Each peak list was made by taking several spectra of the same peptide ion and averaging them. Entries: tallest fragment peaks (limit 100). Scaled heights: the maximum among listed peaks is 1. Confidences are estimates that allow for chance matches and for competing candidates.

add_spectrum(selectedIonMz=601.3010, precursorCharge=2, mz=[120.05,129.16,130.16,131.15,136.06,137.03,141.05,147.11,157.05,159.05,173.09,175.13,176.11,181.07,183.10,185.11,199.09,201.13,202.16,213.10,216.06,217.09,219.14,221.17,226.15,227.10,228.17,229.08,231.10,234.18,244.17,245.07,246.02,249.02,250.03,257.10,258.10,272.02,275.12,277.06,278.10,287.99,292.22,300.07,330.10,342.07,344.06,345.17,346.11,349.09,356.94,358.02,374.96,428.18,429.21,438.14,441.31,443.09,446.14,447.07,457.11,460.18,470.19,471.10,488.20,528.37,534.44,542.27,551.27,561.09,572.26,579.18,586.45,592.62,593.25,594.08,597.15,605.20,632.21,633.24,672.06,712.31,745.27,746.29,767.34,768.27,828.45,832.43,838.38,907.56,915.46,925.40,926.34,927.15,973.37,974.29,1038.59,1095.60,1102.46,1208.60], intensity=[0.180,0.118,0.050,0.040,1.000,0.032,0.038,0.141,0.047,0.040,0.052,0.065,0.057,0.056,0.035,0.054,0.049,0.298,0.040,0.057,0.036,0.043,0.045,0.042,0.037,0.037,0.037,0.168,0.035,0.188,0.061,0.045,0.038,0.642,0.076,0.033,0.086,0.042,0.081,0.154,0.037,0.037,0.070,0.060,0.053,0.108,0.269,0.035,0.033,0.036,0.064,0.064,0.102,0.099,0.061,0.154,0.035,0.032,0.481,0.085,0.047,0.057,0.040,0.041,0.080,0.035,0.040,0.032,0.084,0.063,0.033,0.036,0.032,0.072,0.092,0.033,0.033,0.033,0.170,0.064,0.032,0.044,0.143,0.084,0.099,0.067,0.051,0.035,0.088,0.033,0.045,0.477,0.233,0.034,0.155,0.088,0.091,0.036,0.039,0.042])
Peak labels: y1 +K (147.11), y2 +S (234.18), y3 +D (349.09), y4 +P (446.14), y5 +D (561.09), y6 +A (632.21), y7 +L (745.27), y9 +DL (973.37), y10 +E (1102.46), b2 +VE (229.08), b3 +D (344.06), b4 +L (457.11), y2-H2O (216.06), y2-NH3 (217.09), y4-H2O (428.18), a2 (201.13), a5 (542.27), prec-NH3++ (593.25), y4 iso1 (447.07), y6 iso1 (633.24), y7 iso1 (746.29), y9 iso1 (974.29)
Putative peptide: VEDLLADPDSK
Estimated confidence: firm, 99%
Modified residues: none
Monoisotopic mass: 1200.5874 Da
Matched intensity: 30%
Cleavages seen: 10 of 10
Order not shown by the fragments: none

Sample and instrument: The sample comes from Zea mays. Fragmentation = HCD. Fragment masses are of low resolution, good to about 0.5 m/z.